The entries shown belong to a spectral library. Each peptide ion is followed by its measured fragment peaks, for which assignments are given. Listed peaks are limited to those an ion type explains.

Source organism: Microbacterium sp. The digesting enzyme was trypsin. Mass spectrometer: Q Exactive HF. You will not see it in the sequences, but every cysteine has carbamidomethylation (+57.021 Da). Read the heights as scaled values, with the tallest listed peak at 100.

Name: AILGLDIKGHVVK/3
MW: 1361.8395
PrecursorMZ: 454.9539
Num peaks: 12
129.10 10 y1-H2O
130.09 8 y1-NH3
147.11 10 y1
157.13 100 a2
171.11 8 LG internal
185.13 27 b2
246.18 15 y2
286.14 6 GLD internal
399.23 5 LGLD internal
539.33 10 y5
667.43 16 y6
895.54 6 y8
Assignment confidence: 99%